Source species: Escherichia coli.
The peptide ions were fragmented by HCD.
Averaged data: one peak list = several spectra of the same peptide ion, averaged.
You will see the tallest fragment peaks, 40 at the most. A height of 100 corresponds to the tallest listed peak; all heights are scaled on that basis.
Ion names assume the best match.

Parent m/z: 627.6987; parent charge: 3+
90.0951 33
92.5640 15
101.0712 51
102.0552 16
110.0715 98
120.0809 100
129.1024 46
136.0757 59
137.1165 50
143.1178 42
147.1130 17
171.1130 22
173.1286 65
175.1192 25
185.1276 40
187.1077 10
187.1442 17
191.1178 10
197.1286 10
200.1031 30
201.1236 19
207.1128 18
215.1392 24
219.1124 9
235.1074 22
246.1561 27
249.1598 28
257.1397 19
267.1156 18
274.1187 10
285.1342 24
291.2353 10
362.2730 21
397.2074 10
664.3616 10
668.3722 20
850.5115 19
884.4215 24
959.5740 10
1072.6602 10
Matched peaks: 291.2353 y2, 362.2730 y3, 959.5740 y8, 1072.6602 y9, 171.1130 b2, 137.1165 y1-H2O, 173.1286 y3-NH3^2, 143.1178 a2, 101.0712 Q immonium, 102.0552 E immonium, 120.0809 F immonium, 136.0757 Y immonium
Ranking:
1. VAQYISFLELNQIAK[+8.0142]K[+8.0142] (fairly high, 90%)
Mods: a heavy SILAC label on K15 and a heavy SILAC label on K16 | Formula: C75[13C]12H141N17[15N]4O24 | Monoisotopic mass: 1880.0742 Da | Explained intensity: 41% | Bonds covered: 5 of 15